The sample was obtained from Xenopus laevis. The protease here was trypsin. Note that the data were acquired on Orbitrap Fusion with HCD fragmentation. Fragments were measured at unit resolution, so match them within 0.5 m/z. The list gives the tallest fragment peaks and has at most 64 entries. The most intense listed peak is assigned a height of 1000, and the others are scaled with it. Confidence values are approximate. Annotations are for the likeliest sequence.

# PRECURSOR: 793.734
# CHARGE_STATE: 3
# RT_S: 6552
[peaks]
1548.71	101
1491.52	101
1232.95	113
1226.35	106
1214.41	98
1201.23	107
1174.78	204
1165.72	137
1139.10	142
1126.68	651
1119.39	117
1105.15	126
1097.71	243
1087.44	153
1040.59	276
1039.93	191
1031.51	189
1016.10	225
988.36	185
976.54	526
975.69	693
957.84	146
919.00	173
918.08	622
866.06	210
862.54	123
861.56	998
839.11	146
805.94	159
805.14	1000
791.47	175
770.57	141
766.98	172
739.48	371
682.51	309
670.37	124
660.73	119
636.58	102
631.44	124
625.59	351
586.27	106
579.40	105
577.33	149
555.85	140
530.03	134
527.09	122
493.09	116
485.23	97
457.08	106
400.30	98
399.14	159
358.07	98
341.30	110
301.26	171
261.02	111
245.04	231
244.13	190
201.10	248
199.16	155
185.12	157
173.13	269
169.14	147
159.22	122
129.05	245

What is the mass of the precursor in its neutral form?
From (m/z − 1.00728) × 3 we get 2378.180 Da.

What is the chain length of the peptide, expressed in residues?
21 residues in total.

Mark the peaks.
129.05 is b2; 244.13 is y2-H2O; 245.04 is y2-NH3; 301.26 is b4; 527.09 is b6-H2O; 625.59 is y10 2+; 682.51 is y11 2+; 739.48 is y12 2+ or b14 2+; 805.14 is y13 2+; 861.56 is y14 2+; 918.08 is y15 2+; 975.69 is y16 2+; 1039.93 is y17 2+; 1097.71 is y18 2+

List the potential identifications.
GAGDEDLLMLDIYAIEELRSR
Confidence: secure, 99%
Also possible: -

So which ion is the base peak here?
Ion: y13 2+. m/z: 805.14. Corresponds to the last 13 residues (MLDIYAIEELRSR), charge 2+.

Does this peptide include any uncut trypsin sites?
1 missed, following R19.